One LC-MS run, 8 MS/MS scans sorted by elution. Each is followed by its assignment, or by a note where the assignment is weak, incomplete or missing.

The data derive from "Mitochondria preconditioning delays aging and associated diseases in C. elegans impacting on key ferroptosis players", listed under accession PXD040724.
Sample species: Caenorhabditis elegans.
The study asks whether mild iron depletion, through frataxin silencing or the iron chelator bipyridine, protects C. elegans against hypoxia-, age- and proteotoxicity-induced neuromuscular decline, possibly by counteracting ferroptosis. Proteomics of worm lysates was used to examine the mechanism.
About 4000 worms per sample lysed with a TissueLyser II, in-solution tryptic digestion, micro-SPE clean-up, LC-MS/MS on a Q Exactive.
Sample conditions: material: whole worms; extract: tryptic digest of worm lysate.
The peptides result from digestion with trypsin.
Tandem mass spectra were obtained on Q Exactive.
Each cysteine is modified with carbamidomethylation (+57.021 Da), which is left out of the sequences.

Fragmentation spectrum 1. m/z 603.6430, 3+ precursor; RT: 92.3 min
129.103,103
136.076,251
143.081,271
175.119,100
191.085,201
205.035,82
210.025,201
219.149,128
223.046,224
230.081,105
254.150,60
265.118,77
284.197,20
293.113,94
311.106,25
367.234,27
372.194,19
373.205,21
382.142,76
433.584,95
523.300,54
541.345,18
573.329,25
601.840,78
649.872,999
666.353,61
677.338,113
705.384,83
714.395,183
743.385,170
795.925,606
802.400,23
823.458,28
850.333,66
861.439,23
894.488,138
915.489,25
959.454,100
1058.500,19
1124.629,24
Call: SMYEPGVILGGCTLRR (confidence 90%)
Elemental formula: C77H129N23O23S2; Theoretical neutral mass: 1807.9073 Da; Intensity explained: 58%; Protein match: Protein kinase domain-containing protein (CELE_F52B5.2, Q20643)
Fragment annotation: 136.08 [immonium Y], 175.12 [y1], 191.09 [a2], 254.15 [int(PGV)], 265.12 [int(YE-CO)], 284.20 [int(ILG)], 293.11 [int(YE)], 367.23 [int(PGVI)], 382.14 [b3], 523.30 [y9 2+], 649.87 [y12 2+], 705.38 [y5], 714.40 [y13 2+], 795.93 [y14 2+], 802.40 [y7-NH3], 861.44 [y15 2+], 915.49 [y8-NH3]

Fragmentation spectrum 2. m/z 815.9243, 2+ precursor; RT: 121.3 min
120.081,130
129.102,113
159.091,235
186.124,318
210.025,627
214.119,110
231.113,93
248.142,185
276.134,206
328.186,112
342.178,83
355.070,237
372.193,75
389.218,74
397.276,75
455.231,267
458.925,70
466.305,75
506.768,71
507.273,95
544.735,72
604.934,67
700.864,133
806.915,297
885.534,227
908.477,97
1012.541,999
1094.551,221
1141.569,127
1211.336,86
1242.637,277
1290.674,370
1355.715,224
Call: QFLTEPNAIEEAIR (confidence 90%)
Elemental formula: C72H115N19O24; Theoretical neutral mass: 1629.8362 Da; Intensity explained: 39%; Protein match: Putative UDP-glucuronosyltransferase ugt-47 (ugt-47, Q21706)
Fragment annotation: 120.08 [immonium F], 248.14 [a2], 276.13 [b2], 372.19 [b3-NH3], 389.22 [b3], 506.77 [y9 2+], 806.92 [prec-H2O 2+], 1012.54 [y9], 1242.64 [y11], 1355.72 [y12]
Likely interfering peptide: NVQPVWYDVSLSPK/2 at m/z 816.42, with 214.12 [b2], 342.18 [b3], 908.48 [y8], 1094.55 [y9], 1290.67 [y11]

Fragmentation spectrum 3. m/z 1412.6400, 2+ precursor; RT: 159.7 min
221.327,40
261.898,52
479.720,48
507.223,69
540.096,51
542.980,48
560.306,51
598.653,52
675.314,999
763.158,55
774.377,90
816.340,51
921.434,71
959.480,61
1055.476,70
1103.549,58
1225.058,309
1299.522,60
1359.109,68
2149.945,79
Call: NFDPFTELMYEKCDIFVPAACEK (confidence 60%)
Fragment annotation: 507.22 [y4], 675.31 [y6], 774.38 [y7], 921.43 [y8], 2149.95 [b17]

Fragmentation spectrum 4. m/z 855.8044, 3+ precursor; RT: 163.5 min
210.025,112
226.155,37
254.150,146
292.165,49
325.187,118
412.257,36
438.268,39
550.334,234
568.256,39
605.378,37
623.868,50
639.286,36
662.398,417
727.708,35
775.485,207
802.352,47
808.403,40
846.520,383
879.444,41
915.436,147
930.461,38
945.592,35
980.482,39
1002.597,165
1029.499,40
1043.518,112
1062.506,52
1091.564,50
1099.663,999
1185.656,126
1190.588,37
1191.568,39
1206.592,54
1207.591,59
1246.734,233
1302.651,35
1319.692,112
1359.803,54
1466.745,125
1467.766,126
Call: LYKPGQGNNAYIFPGVALGAVLFR (confidence 90%)
Elemental formula: C122H185N31O30; Theoretical neutral mass: 2564.3904 Da; Intensity explained: 77%; Protein match: Malic enzyme (men-1, Q9U296)
Fragment annotation: 226.16 [int(KP)], 254.15 [int(PGV)], 292.17 [int(YK)], 325.19 [int(PGVA)], 438.27 [int(PGVAL)], 550.33 [y11 2+], 605.38 [y5], 623.87 [y12 2+], 662.40 [y6], 775.49 [y7], 846.52 [y8], 945.59 [y9], 1002.60 [y10], 1043.52 [b10], 1099.66 [y11], 1206.59 [b11], 1207.59 [b11 M+1], 1246.73 [y12], 1302.65 [b12-NH3], 1319.69 [b12], 1359.80 [y13], 1466.75 [b13]

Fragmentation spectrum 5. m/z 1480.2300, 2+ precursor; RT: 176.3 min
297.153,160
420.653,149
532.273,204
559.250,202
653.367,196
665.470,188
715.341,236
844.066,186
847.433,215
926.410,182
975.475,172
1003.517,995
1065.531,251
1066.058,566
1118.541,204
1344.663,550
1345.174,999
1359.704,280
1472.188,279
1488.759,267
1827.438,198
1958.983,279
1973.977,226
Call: [Acetyl]-SAAPAQFDGVETALAEKLDGVSLDEVER (confidence 90%)
Elemental formula: C127H203N33O48; Theoretical neutral mass: 2958.4458 Da; Intensity explained: 61%; Protein match: Beta-ureidopropionase (upb-1, Q19437)
Fragment annotation: 532.27 [y4], 559.25 [int(PAQFD)], 715.34 [b7], 1003.52 [y9], 1065.53 [y20 2+], 1118.54 [y10], 1344.66 [y25 2+], 1345.17 [y25 2+ M+1], 1359.70 [y12], 1488.76 [y13], 1973.98 [y18]

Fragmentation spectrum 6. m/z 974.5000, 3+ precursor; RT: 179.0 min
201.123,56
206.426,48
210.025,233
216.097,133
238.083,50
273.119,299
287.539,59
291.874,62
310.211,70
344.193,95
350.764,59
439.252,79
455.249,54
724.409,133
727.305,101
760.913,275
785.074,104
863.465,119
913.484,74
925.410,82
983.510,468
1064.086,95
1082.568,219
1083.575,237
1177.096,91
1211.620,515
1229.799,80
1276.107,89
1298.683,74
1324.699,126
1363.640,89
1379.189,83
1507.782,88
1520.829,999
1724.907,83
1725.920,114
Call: SQGVEYMFGVVGFPVIEVGMAAQAHGIK (confidence 90%)
Elemental formula: C133H205N33O37S2; Theoretical neutral mass: 2920.4616 Da; Intensity explained: 70%; Protein match: 2-hydroxyacyl-CoA lyase (hacl-1, Q17474)
Fragment annotation: 216.10 [b2], 273.12 [b3], 310.21 [int(PVI)], 439.25 [int(PVIE)], 724.41 [y7], 760.91 [y15 2+], 983.51 [y10], 1064.09 [y21 2+], 1082.57 [y11], 1083.58 [y11 M+1], 1211.62 [y12], 1324.70 [y13], 1379.19 [b27-H2O 2+], 1520.83 [y15], 1724.91 [y17], 1725.92 [y17 M+1]

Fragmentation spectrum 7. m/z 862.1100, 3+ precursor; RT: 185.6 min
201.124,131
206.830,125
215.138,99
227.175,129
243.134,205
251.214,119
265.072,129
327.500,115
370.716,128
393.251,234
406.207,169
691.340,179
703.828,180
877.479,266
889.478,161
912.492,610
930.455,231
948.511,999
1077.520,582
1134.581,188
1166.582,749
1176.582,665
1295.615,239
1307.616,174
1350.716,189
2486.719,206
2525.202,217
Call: KANDYVAVSEVIESMADLQQFVK (confidence 90%)
Elemental formula: C114H182N28O38S; Theoretical neutral mass: 2583.2891 Da; Intensity explained: 60%; Protein match: Vinculin (deb-1, P19826)
Fragment annotation: 215.14 [int(IE-CO)], 243.13 [int(IE)], 393.25 [y3], 691.34 [b6], 877.48 [y7], 930.46 [b9-H2O], 948.51 [y8], 1077.52 [b10], 1166.58 [y10], 1176.58 [b11], 1295.62 [y11]

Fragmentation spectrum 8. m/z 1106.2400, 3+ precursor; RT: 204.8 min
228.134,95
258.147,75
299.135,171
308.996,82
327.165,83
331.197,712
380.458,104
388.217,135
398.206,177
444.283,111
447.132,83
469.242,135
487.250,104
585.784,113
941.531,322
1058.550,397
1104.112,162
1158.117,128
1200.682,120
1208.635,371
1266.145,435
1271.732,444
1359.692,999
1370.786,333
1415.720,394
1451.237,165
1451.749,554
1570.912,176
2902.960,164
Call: ASTGVALWDTSIGGMQFADKFIQIATYLPSK (confidence 60%)
Fragment annotation: 228.13 [int(GVA)], 299.14 [b4-H2O], 331.20 [y3], 398.21 [b5-H2O], 444.28 [y4], 469.24 [b6-H2O], 487.25 [b6], 1158.12 [y21 2+], 1208.64 [y22 2+], 1266.15 [y23 2+], 1415.72 [y25 2+], 1451.24 [y26 2+], 1451.75 [y26 2+ M+1]